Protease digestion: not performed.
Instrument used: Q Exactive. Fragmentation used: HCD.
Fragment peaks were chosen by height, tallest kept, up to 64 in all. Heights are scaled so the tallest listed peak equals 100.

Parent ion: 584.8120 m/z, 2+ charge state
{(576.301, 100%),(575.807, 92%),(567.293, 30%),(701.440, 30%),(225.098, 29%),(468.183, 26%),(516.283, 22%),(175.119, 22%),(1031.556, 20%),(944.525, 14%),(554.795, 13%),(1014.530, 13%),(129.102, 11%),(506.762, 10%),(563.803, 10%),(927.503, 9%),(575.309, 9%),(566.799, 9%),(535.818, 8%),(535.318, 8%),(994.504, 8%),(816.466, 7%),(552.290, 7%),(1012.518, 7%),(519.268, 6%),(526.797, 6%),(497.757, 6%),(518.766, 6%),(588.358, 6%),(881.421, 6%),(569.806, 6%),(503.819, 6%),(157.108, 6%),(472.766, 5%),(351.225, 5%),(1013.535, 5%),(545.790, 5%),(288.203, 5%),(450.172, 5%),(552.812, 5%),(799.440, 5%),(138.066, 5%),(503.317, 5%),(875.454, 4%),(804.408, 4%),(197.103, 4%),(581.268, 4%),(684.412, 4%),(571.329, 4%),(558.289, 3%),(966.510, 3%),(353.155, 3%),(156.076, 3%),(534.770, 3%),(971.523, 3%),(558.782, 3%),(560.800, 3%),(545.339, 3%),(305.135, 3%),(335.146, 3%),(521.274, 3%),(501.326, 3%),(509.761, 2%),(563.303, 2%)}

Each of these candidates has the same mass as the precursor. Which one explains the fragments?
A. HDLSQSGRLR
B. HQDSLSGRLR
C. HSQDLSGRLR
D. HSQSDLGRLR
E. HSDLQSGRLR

The answer is C. Matched fragment ions of the b and y series: 10 for A, 13 for B, 18 for C, 13 for D and 13 for E.

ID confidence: firm, 99%
Assigned peaks: [(157.108, "y1-18"), (175.119, "y1"), (197.103, "a2"), (225.098, "b2"), (288.203, "y2"), (335.146, "b3-18"), (351.225, "y6(2+)"), (353.155, "b3"), (450.172, "b4-18"), (468.183, "b4"), (472.766, "y8(2+)"), (497.757, "b9(2+)"), (501.326, "y4"), (516.283, "y9(2+)"), (571.329, "y5-17"), (575.807, "precursor-18(2+)"), (576.301, "precursor-17(2+)"), (581.268, "b5"), (588.358, "y5"), (684.412, "y6-17"), (701.440, "y6"), (799.440, "y7-17"), (816.466, "y7"), (881.421, "b8"), (927.503, "y8-17"), (944.525, "y8"), (966.510, "a9"), (994.504, "b9"), (1014.530, "y9-17"), (1031.556, "y9")]